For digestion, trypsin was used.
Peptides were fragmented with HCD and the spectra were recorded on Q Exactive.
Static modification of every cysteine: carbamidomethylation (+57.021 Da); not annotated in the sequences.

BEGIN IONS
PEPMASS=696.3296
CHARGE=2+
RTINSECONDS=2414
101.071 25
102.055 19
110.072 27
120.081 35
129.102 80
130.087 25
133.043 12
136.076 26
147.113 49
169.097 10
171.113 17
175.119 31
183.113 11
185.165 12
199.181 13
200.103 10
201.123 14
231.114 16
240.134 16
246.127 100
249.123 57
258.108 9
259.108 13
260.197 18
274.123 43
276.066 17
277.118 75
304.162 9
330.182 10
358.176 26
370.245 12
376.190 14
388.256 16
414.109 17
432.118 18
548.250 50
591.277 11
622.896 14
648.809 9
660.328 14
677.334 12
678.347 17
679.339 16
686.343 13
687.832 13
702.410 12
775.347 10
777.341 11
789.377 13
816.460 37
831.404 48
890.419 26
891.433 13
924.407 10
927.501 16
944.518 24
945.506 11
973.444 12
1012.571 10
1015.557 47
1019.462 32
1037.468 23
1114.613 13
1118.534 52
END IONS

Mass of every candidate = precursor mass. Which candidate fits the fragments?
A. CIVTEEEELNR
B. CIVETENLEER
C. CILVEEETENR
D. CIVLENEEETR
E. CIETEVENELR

Option B. Matches among the b and y ions: 6 for A, 8 for B, 4 for C, 5 for D and 4 for E.

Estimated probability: 99%
Peaks accounted for:
102.055 → Imm-E
133.043 → a1
175.119 → y1
246.127 → a2
274.123 → b2
304.162 → y2
660.328 → y5
789.377 → y6
890.419 → y7
1019.462 → y8
1118.534 → y9